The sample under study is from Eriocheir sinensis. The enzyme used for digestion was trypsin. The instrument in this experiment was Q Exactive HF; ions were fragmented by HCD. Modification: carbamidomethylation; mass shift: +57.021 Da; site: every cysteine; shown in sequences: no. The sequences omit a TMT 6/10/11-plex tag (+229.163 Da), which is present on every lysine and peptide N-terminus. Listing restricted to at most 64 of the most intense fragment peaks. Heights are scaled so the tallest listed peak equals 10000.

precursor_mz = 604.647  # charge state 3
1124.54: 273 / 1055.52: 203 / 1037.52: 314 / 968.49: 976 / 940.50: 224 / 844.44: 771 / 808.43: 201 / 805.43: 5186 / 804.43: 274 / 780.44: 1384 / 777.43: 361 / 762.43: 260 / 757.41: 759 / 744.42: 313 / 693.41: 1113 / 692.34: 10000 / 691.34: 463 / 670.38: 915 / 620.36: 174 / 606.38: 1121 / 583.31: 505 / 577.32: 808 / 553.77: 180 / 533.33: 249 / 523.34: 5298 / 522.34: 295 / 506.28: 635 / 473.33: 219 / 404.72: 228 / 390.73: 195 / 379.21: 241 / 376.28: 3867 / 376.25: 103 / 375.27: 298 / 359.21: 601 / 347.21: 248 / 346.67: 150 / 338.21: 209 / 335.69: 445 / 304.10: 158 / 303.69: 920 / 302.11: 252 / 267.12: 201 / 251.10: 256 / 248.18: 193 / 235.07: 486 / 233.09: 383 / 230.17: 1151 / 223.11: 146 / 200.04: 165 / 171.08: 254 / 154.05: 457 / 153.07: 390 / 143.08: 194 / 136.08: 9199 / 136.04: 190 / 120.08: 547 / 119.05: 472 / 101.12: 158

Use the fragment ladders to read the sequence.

The 3+ precursor at m/z 604.647 corresponds to a neutral mass of 1810.919 Da.

Reading the y ions from the C-terminus, with water plus a proton (19.018) as the start:
y1 376.28: +357.26 = K(+229.16)
y2 523.34: +147.06 = F
y3 670.38: +147.04 = M(+15.99)
y4 757.41: +87.03 = S
y5 844.44: +87.03 = S
Whole peptide (MH+) minus the last y ion: 967.49 = an unread stretch

b ions, from the N-terminus, starting at a proton (1.007):
b1 359.21: +358.20 = E with the terminal +229.16
b2 506.28: +147.07 = F
b3 577.32: +71.04 = A
b4 692.34: +115.02 = D
b5 805.43: +113.09 = L/I
b6 968.49: +163.06 = Y
b7 1055.52: +87.03 = S

Assigned peptide EFADIYSSM(+15.99)FK, theoretical mass 1810.922 Da. Caveat: nothing in these steps tells L from I.

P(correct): 99%
Fragment annotation: {"b_4": 692.34, "Imm-Y": 136.08, "y_2": 523.34, "b_5": 805.43, "y_1": 376.28, "y_5-CH4SO": 780.44, "tag ion": 230.17, "y_3-CH4SO": 606.38, "y_4-CH4SO": 693.41, "b_6": 968.49, "y_3-CH4SO(2+)": 303.69, "y_3": 670.38, "b_3": 577.32, "y_5": 844.44, "y_4": 757.41, "b_2": 506.28, "b_1": 359.21, "Imm-F": 120.08, "precursor-CH4SO(3+)": 583.31, "SM(+15.99) internal": 235.07, "y_3(2+)": 335.69, "YS-H2O internal": 233.09, "a_5": 777.43, "b_7-H2O": 1037.52, "b_8-H2O": 1124.54, "YS internal": 251.10, "y_4-CH4SO(2+)": 347.21, "y_4(2+)": 379.21, "a_6": 940.50, "b_7": 1055.52, "YS-CO internal": 223.11}